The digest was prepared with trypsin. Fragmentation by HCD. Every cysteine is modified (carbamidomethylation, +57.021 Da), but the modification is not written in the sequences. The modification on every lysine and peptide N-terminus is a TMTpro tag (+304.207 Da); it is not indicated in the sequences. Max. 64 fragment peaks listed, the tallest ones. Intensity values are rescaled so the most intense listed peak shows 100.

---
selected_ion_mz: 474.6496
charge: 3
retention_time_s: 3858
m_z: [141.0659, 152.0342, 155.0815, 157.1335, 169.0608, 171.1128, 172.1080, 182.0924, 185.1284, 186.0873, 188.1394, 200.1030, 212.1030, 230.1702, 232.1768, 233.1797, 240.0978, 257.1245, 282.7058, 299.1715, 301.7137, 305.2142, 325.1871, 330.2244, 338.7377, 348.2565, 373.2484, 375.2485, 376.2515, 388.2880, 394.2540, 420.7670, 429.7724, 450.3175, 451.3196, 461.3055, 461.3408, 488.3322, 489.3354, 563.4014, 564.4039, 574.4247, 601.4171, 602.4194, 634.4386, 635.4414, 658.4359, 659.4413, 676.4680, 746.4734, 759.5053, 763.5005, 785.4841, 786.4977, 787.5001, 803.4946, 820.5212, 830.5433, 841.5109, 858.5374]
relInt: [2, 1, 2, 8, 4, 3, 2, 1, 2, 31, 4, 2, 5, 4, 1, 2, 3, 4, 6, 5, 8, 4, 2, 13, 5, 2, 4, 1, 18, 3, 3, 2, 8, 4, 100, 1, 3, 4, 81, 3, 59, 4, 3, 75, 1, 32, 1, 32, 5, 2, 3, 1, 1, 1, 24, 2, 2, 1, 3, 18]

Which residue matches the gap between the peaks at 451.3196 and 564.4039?
Gap 113.0843: leucine or isoleucine (L/I), residue mass 113.0841.

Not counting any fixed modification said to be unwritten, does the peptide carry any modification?
No modifications to list.

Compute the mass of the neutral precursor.
1420.927 Da, which is the difference m/z − 1.00728 multiplied by 3.

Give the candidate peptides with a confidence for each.
ALLGQALK
Est. probability: 99%

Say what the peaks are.
157.13: int(AL-CO); 171.11: int(LG); 172.11: int(QA-CO); 185.13: int(AL); 186.09: int(GQ); 200.10: int(QA); 257.12: int(GQA); 282.71: y2²⁺; 299.17: int(LGQ); 305.21: intact tag; 348.26: a1; 376.25: b1; 451.32: y1; 461.34: a2; 489.34: b2; 564.40: y2; 574.42: a3; 602.42: b3; 635.44: y3; 659.44: b4; 746.47: y4-NH3; 759.51: a5; 763.50: y4; 787.50: b5; 803.49: y5-NH3; 820.52: y5; 830.54: a6; 841.51: b6-NH3; 858.54: b6